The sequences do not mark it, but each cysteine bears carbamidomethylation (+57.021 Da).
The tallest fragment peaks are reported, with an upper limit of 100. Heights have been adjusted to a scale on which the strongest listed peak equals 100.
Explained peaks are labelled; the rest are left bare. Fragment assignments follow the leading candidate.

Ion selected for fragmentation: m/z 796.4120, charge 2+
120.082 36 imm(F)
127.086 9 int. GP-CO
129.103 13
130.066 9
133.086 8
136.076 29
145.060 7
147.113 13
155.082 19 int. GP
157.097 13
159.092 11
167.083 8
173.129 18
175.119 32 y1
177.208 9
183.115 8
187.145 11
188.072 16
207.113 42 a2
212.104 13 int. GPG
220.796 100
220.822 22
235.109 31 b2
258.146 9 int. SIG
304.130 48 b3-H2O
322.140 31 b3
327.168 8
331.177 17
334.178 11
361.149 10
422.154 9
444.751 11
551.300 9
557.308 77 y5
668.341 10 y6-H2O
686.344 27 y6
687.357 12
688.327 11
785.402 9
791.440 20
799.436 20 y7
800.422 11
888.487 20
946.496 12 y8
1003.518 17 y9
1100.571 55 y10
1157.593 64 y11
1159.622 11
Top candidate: SFSIGPGFLEPGLDR, 99%
Elemental formula: C73H110N18O22
Calculated mass: 1590.8042 Da
Share of listed intensity explained: 54%
Cleavages seen: 10 of 14
Order not fixed by the main ion series: S1-F2, P11-D14

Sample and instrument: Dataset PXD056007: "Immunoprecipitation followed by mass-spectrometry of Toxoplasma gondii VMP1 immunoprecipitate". Organism: Toxoplasma gondii RH. Sample details: strain: RH TIR1; material: tachyzoites grown in human foreskin fibroblasts; genotype: parental (RHTIR1); treatment: no auxin (IAA); time: 48 h post-infection; extract: anti-HA immunoprecipitate. Proteolysis was carried out with trypsin. Spectra were acquired by HCD fragmentation; the instrument was Q Exactive HF.